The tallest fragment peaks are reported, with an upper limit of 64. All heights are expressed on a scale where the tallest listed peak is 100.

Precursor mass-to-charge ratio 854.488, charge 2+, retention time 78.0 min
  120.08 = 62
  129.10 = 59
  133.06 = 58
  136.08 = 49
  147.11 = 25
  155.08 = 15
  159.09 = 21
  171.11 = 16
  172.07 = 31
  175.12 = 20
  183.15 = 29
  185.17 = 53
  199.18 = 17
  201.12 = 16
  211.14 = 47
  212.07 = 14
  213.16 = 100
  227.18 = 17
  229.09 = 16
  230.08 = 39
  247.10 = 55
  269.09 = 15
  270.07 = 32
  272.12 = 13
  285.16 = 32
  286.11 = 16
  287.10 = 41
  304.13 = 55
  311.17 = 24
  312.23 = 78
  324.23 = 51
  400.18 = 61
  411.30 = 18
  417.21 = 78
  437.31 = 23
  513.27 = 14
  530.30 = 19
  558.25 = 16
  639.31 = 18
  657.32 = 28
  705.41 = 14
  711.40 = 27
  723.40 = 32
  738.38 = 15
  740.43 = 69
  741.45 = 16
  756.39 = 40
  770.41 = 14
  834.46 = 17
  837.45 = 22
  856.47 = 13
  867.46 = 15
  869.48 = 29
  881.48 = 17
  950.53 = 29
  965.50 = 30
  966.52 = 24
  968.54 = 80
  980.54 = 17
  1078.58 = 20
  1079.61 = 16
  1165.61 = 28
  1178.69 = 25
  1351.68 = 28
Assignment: VIVVGGGESGLPLILGNN
Certainty: 99%
Molecular formula: C76H130N20O24
Calculated mass: 1706.9567 Da
Intensity explained: 62%
Bond coverage: 9 of 17
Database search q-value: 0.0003
Protein: Regulator of protease activity HflC, stomatin/prohibitin superfamily (SAMN05192540_2964, A0A1H4RUZ5)
Precursor neutral mass: 1706.961 Da
Residues whose order the peaks leave open: V1-I2, G5-L11, P12-L13
Annotated peaks:
213.16 b2
968.54 b11
417.21 y4
312.23 b3
740.43 y7
400.18 y4-NH3
133.06 y1
247.10 y2
304.13 y3
185.17 a2
324.23 int LPL
211.14 int LP
287.10 y3-NH3
230.08 y2-NH3
723.40 y7-NH3
285.16 int LGN
172.07 int GN
950.53 b11-H2O
183.15 int LP-CO
1165.61 y12-H2O
1178.69 b13
437.31 int LPLI
837.45 b10-H2O
530.30 y5
411.30 b4
980.54 y10-NH3
199.18 int LI-CO
227.18 int LI
171.11 int GL
229.09 y2-H2O
513.27 y5-NH3
Probable co-eluting peptide: EAGVDASLMESLGTSIK (2+, m/z 854.43): y1 147.11, y7 705.41, y8 834.46, y9 965.50, y10 1078.58, y13 1351.68

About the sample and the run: The sample was sourced from Maribacter sp. MAR_2009_72. Sample details: strain: MAR_2009_72 (DSM 29384); material: cells; medium: HaHa_100V with 0.3 g/L casamino acids; treatment: galactose; dose: 2 g/L; time: harvest at OD600 0.25. The sample was digested using trypsin. For these measurements the instrument was Q Exactive HF and fragmentation was done by HCD.